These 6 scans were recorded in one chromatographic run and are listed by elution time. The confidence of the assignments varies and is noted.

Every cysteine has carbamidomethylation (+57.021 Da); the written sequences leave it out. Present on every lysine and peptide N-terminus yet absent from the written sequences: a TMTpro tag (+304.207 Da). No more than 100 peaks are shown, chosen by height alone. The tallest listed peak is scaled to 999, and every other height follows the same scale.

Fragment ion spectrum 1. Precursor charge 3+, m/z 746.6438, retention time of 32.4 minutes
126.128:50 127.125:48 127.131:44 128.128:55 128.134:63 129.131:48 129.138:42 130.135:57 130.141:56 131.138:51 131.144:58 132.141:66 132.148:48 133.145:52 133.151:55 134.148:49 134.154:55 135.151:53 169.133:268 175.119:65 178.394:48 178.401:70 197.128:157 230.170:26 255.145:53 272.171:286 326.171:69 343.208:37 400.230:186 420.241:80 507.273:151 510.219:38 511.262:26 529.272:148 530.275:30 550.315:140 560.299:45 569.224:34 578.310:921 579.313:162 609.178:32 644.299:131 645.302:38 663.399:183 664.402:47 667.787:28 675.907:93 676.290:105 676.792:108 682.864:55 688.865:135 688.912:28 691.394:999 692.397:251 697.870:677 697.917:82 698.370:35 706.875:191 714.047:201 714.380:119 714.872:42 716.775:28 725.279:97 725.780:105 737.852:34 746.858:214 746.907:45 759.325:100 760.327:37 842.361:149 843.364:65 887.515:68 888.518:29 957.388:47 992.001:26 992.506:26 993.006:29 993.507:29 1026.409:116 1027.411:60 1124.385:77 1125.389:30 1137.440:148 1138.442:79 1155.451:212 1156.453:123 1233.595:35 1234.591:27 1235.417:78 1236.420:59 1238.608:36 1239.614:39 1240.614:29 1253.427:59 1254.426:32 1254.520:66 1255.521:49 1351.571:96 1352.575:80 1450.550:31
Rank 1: DSAIPVES(ph)DT(ph)DDEGAPR, probability 99%
Error: -0.1 ppm
Cleavages seen: 12 of 16
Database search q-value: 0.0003
From protein: 60S ribosomal export protein NMD3 (NMD3, Q96D46)
Observed mass: 2236.910 Da
Peak labels: 175.119 -> y1, 272.171 -> y2, 343.208 -> y3, 400.230 -> y4, 529.272 -> y5, 644.299 -> y6, 759.325 -> y7, 420.241 -> b1, 507.273 -> b2, 578.310 -> b3, 691.394 -> b4, 887.515 -> b6, 255.145 -> y2-17, 511.262 -> y5-18, 842.361 -> y8-98, 957.388 -> y9-98, 1124.385 -> y10-98, 1253.427 -> y11-98, 725.279 -> y13-98^2, 560.299 -> b3-18, 550.315 -> a3, 663.399 -> a4, 169.133 -> internal PV-28, 197.128 -> internal PV, 326.171 -> internal PVE, 126.128 -> reporter, 127.125 -> reporter, 127.131 -> reporter, 128.128 -> reporter, 128.134 -> reporter, 129.131 -> reporter, 129.138 -> reporter, 130.135 -> reporter, 130.141 -> reporter, 131.138 -> reporter, 131.144 -> reporter, 132.141 -> reporter, 132.148 -> reporter, 133.145 -> reporter, 133.151 -> reporter, 134.148 -> reporter, 134.154 -> reporter, 135.151 -> reporter, 530.275 -> y5 M+1, 579.313 -> b3 M+1, 645.302 -> y6 M+1, 664.402 -> a4 M+1, 692.397 -> b4 M+1, 725.780 -> y13-98^2 M+1, 760.327 -> y7 M+1, 843.364 -> y8-98 M+1, 888.518 -> b6 M+1, 1125.389 -> y10-98 M+1, 1254.426 -> y11-98 M+1

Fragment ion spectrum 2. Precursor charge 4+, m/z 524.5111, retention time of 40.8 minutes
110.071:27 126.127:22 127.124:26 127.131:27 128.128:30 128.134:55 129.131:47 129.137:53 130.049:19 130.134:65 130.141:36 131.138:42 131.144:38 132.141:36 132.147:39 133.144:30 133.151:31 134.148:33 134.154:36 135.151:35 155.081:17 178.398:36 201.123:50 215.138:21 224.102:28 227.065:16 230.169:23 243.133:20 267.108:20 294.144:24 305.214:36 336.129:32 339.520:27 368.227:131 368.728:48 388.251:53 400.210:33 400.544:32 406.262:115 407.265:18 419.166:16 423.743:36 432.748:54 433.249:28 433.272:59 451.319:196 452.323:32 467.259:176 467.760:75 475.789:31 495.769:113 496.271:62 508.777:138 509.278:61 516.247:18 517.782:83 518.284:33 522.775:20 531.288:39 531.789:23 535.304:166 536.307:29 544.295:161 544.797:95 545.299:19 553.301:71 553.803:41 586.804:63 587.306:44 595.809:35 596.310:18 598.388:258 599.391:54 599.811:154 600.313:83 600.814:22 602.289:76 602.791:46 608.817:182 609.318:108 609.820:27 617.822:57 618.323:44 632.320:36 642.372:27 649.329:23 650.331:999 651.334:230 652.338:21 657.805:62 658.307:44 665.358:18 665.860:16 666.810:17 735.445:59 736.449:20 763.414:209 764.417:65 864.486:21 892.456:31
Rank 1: TEDLEATS(ph)EHFK, probability 95%
Error: -0.7 ppm
Cleavages seen: 10 of 11
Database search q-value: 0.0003
From protein: Vesicle-associated membrane protein 8 (VAMP8, Q9BV40)
Observed mass: 2094.015 Da
Peak labels: 451.319 -> y1, 598.388 -> y2, 735.445 -> y3, 368.227 -> y3^2, 864.486 -> y4, 432.748 -> y4^2, 516.247 -> y5^2, 602.289 -> y7^2, 666.810 -> y8^2, 406.262 -> b1, 535.304 -> b2, 650.331 -> b3, 763.414 -> b4, 892.456 -> b5, 423.743 -> y4-18^2, 467.259 -> y5-98^2, 517.782 -> y6-98^2, 553.301 -> y7-98^2, 617.822 -> y8-98^2, 657.805 -> y8-18^2, 632.320 -> b3-18, 215.138 -> internal LE-28, 243.133 -> internal LE, 267.108 -> internal EH, 110.071 -> imm H, 305.214 -> whole tag, 126.127 -> reporter, 127.124 -> reporter, 127.131 -> reporter, 128.128 -> reporter, 128.134 -> reporter, 129.131 -> reporter, 129.137 -> reporter, 130.134 -> reporter, 130.141 -> reporter, 131.138 -> reporter, 131.144 -> reporter, 132.141 -> reporter, 132.147 -> reporter, 133.144 -> reporter, 133.151 -> reporter, 134.148 -> reporter, 134.154 -> reporter, 135.151 -> reporter, 368.728 -> y3^2 M+1, 407.265 -> b1 M+1, 433.249 -> y4^2 M+1, 452.323 -> y1 M+1, 467.760 -> y5-98^2 M+1, 518.284 -> y6-98^2 M+1, 536.307 -> b2 M+1, 553.803 -> y7-98^2 M+1, 599.391 -> y2 M+1, 602.791 -> y7^2 M+1, 618.323 -> y8-98^2 M+1, 651.334 -> b3 M+1, 652.338 -> b3 M+2, 658.307 -> y8-18^2 M+1, 736.449 -> y3 M+1, 764.417 -> b4 M+1

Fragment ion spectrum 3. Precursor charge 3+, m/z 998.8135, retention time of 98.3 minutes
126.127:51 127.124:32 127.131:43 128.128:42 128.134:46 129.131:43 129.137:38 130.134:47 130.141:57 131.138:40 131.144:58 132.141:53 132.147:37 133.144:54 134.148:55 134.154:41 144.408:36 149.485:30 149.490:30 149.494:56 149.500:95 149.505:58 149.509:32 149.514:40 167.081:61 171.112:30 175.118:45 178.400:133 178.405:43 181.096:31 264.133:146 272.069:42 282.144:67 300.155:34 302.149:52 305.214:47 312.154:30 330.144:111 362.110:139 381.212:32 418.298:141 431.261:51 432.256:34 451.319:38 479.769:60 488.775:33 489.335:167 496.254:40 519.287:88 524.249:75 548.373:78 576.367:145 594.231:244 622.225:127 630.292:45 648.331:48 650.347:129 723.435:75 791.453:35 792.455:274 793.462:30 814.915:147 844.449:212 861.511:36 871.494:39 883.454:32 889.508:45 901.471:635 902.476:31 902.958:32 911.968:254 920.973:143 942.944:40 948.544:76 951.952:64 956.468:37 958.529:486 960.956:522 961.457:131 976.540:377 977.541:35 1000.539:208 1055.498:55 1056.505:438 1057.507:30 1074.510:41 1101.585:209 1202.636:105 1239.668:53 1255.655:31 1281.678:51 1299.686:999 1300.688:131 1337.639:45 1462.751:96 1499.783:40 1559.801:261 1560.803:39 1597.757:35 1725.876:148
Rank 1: LASFS(ph)PSPPS(ph)PYPTTVGPVESSGLR, probability 98%
Error: +1.2 ppm
Cleavages seen: 17 of 24
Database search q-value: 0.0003
From protein: Transmembrane protein 209 (TMEM209, Q96SK2)
Observed mass: 2993.419 Da
Peak labels: 175.118 -> y1, 432.256 -> y4, 519.287 -> y5, 648.331 -> y6, 844.449 -> y8, 901.471 -> y9, 1000.539 -> y10, 1101.585 -> y11, 1202.636 -> y12, 1299.686 -> y13, 650.347 -> y13^2, 1462.751 -> y14, 1559.801 -> y15, 960.956 -> y18^2, 418.298 -> b1, 489.335 -> b2, 576.367 -> b3, 723.435 -> b4, 1074.510 -> b7, 883.454 -> y9-18, 1281.678 -> y13-18, 814.915 -> y16-98^2, 1725.876 -> y17-98, 911.968 -> y18-98^2, 951.952 -> y18-18^2, 792.455 -> b5-98, 889.508 -> b6-98, 976.540 -> b7-98, 1056.505 -> b7-18, 1337.639 -> b10-98, 1597.757 -> b12-98, 548.373 -> a3, 171.112 -> internal GL, 264.133 -> internal PSP-18, 282.144 -> internal PSP, 300.155 -> internal PTT, 362.110 -> internal PPS(ph), 622.225 -> internal PPS(ph)PY, 305.214 -> whole tag, 126.127 -> reporter, 127.124 -> reporter, 127.131 -> reporter, 128.128 -> reporter, 128.134 -> reporter, 129.131 -> reporter, 129.137 -> reporter, 130.134 -> reporter, 130.141 -> reporter, 131.138 -> reporter, 131.144 -> reporter, 132.141 -> reporter, 132.147 -> reporter, 133.144 -> reporter, 134.148 -> reporter, 134.154 -> reporter, 793.462 -> b5-98 M+1, 902.476 -> y9 M+1, 961.457 -> y18^2 M+1, 977.541 -> b7-98 M+1, 1057.507 -> b7-18 M+1, 1300.688 -> y13 M+1, 1560.803 -> y15 M+1

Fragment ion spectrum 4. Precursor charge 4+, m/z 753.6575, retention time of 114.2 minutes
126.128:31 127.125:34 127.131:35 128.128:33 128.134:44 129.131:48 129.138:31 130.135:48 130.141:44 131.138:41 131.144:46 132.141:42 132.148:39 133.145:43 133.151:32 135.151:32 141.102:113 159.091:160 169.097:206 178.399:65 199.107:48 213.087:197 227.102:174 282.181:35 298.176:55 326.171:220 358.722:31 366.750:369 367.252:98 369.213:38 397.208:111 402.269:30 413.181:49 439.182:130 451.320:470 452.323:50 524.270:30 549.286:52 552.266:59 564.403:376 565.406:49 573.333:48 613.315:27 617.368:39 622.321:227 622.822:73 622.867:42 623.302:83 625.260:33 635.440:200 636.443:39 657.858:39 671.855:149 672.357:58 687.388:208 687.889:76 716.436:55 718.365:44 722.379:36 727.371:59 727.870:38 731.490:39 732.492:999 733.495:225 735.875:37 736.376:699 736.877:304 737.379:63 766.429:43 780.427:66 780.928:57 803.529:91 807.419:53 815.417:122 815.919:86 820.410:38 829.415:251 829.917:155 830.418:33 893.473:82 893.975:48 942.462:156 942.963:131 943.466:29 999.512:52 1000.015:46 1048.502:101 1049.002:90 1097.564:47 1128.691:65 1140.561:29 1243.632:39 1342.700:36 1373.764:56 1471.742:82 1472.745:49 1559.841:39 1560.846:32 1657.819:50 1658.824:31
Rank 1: RS(ph)SVSTIQVEWPEPDLAPAIK, probability 50% or RSS(ph)VSTIQVEWPEPDLAPAIK, probability 45%
From protein: Claudin-23 (CLDN23, Q96B33)
Observed mass: 3010.601 Da
Peak labels, assuming the first: 451.320 -> y1, 564.403 -> y2, 635.440 -> y3, 732.492 -> y4, 366.750 -> y4^2, 803.529 -> y5, 402.269 -> y5^2, 1128.691 -> y8, 1243.632 -> b8, 622.321 -> b8^2, 1342.700 -> b9, 671.855 -> b9^2, 1471.742 -> b10, 736.376 -> b10^2, 1657.819 -> b11, 829.415 -> b11^2, 942.462 -> b13^2, 1048.502 -> b15^2, 1140.561 -> b17^2, 617.368 -> b3-98, 716.436 -> b4-98, 358.722 -> b4-98^2, 1097.564 -> b7-18, 549.286 -> b7-18^2, 573.333 -> b8-98^2, 613.315 -> b8-18^2, 622.867 -> b9-98^2, 1373.764 -> b10-98, 687.388 -> b10-98^2, 727.371 -> b10-18^2, 1559.841 -> b11-98, 780.427 -> b11-98^2, 820.410 -> b11-18^2, 893.473 -> b13-98^2, 999.512 -> b15-98^2, 141.102 -> internal AP-28, 169.097 -> internal AP, 199.107 -> internal PE-28, 213.087 -> internal PD, 227.102 -> internal PE, 282.181 -> internal LAP, 326.171 -> internal PDL, 397.208 -> internal PDLA, 413.181 -> internal EWP, 439.182 -> internal PEPD, 552.266 -> internal PEPDL, 623.302 -> internal PEPDLA, 159.091 -> imm W, 126.128 -> reporter, 127.125 -> reporter, 127.131 -> reporter, 128.128 -> reporter, 128.134 -> reporter, 129.131 -> reporter, 129.138 -> reporter, 130.135 -> reporter, 130.141 -> reporter, 131.138 -> reporter, 131.144 -> reporter, 132.141 -> reporter, 132.148 -> reporter, 133.145 -> reporter, 133.151 -> reporter, 135.151 -> reporter, 367.252 -> y4^2 M+1, 452.323 -> y1 M+1, 565.406 -> y2 M+1, 622.822 -> b8^2 M+1, 636.443 -> y3 M+1, 672.357 -> b9^2 M+1, 687.889 -> b10-98^2 M+1, 727.870 -> b10-18^2 M+1, 733.495 -> y4 M+1, 736.877 -> b10^2 M+1, 737.379 -> b10^2 M+2, 780.928 -> b11-98^2 M+1, 829.917 -> b11^2 M+1, 830.418 -> b11^2 M+2, 893.975 -> b13-98^2 M+1, 942.963 -> b13^2 M+1, 943.466 -> b13^2 M+2, 1000.015 -> b15-98^2 M+1, 1049.002 -> b15^2 M+1, 1472.745 -> b10 M+1, 1560.846 -> b11-98 M+1, 1658.824 -> b11 M+1

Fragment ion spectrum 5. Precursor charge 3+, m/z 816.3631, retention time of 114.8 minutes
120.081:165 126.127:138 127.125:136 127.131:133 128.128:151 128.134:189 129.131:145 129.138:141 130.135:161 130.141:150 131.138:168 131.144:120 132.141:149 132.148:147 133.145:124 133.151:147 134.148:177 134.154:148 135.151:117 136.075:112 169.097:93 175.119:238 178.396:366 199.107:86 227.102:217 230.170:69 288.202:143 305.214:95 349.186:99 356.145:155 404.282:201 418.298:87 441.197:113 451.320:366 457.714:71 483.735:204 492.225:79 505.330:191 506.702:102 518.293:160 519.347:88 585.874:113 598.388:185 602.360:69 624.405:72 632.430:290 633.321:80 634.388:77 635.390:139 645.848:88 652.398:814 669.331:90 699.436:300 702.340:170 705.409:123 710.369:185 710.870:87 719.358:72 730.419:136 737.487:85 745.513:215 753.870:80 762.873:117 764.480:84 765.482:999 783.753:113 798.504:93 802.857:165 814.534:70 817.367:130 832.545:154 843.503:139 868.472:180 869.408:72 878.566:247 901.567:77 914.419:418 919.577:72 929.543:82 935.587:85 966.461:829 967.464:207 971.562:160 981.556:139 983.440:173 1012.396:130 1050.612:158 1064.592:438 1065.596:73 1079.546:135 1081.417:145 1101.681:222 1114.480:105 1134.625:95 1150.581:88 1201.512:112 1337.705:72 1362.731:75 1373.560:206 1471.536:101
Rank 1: VTFLIGDSMS(ph)PDS(ph)DTELR, probability 99%
Error: -1.1 ppm
Cleavages seen: 12 of 17
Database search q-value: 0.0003
From protein: Folliculin-interacting protein 1 (FNIP1, Q8TF40)
Observed mass: 2446.067 Da
Peak labels: 175.119 -> y1, 288.202 -> y2, 518.293 -> y4, 633.321 -> y5, 1012.396 -> y8, 506.702 -> y8^2, 404.282 -> b1, 505.330 -> b2, 652.398 -> b3, 765.482 -> b4, 878.566 -> b5, 935.587 -> b6, 1050.612 -> b7, 702.340 -> y6-98, 914.419 -> y8-98, 457.714 -> y8-98^2, 1081.417 -> y9-98, 1471.536 -> y13-98, 634.388 -> b3-18, 1337.705 -> b10-98, 624.405 -> a3, 737.487 -> a4, 120.081 -> imm F, 305.214 -> whole tag, 126.127 -> reporter, 127.125 -> reporter, 127.131 -> reporter, 128.128 -> reporter, 128.134 -> reporter, 129.131 -> reporter, 129.138 -> reporter, 130.135 -> reporter, 130.141 -> reporter, 131.138 -> reporter, 131.144 -> reporter, 132.141 -> reporter, 132.148 -> reporter, 133.145 -> reporter, 133.151 -> reporter, 134.148 -> reporter, 134.154 -> reporter, 135.151 -> reporter

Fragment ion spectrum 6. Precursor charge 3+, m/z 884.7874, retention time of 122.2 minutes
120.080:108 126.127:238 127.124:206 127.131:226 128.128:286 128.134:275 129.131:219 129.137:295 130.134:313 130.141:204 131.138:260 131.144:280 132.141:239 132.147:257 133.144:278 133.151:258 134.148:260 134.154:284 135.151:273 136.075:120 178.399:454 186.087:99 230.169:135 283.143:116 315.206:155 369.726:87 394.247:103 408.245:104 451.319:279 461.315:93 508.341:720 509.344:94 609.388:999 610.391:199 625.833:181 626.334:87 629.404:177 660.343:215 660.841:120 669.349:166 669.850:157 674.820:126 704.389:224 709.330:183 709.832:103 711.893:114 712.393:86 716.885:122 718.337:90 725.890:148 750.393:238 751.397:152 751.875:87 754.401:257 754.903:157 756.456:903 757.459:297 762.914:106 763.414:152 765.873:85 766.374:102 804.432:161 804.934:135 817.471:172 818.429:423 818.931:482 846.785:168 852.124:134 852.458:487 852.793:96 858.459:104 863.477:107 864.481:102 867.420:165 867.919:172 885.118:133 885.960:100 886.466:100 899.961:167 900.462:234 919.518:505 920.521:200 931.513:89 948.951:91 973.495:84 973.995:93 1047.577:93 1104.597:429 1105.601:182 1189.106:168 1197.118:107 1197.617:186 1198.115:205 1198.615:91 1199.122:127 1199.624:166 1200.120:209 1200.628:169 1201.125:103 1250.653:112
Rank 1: RVS(ph)WSSFNSLGQYFTGK, probability 99%
Error: +0.4 ppm
Cleavages seen: 10 of 16
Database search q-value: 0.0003
From protein: Fanconi anemia group J protein (BRIP1, Q9BX63)
Observed mass: 2651.340 Da
Peak labels: 451.319 -> y1, 508.341 -> y2, 609.388 -> y3, 756.456 -> y4, 919.518 -> y5, 1047.577 -> y6, 1104.597 -> y7, 461.315 -> b1, 674.820 -> b8^2, 718.337 -> b9^2, 867.420 -> b12^2, 948.951 -> b13^2, 369.726 -> y4-18^2, 629.404 -> b3-98, 315.206 -> b3-98^2, 408.245 -> b4-98^2, 1250.653 -> b8-98, 625.833 -> b8-98^2, 669.349 -> b9-98^2, 709.330 -> b9-18^2, 725.890 -> b10-98^2, 765.873 -> b10-18^2, 754.401 -> b11-98^2, 818.429 -> b12-98^2, 899.961 -> b13-98^2, 973.495 -> b14-98^2, 852.124 -> precursor-98^3, 186.087 -> internal GQ, 120.080 -> imm F, 136.075 -> imm Y, 126.127 -> reporter, 127.124 -> reporter, 127.131 -> reporter, 128.128 -> reporter, 128.134 -> reporter, 129.131 -> reporter, 129.137 -> reporter, 130.134 -> reporter, 130.141 -> reporter, 131.138 -> reporter, 131.144 -> reporter, 132.141 -> reporter, 132.147 -> reporter, 133.144 -> reporter, 133.151 -> reporter, 134.148 -> reporter, 134.154 -> reporter, 135.151 -> reporter, 509.344 -> y2 M+1, 610.391 -> y3 M+1, 626.334 -> b8-98^2 M+1, 669.850 -> b9-98^2 M+1, 709.832 -> b9-18^2 M+1, 754.903 -> b11-98^2 M+1, 757.459 -> y4 M+1, 766.374 -> b10-18^2 M+1, 818.931 -> b12-98^2 M+1, 867.919 -> b12^2 M+1, 900.462 -> b13-98^2 M+1, 920.521 -> y5 M+1, 973.995 -> b14-98^2 M+1, 1105.601 -> y7 M+1

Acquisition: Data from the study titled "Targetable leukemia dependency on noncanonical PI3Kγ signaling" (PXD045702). The sample analysed here came from Homo sapiens. Urea lysis, reduction/alkylation, LysC/trypsin digestion, TMTpro-18plex labelling, Fe-NTA phosphopeptide enrichment (mini-phos), StageTip desalting; nanoLC on Accucore C18 column, Orbitrap Fusion Lumos with FAIMSpro, high-resolution MS2. Recorded for this sample: extract: phosphopeptide enrichment (Fe-NTA). The protease used was trypsin. Instrument: Orbitrap Fusion Lumos; fragmentation: HCD.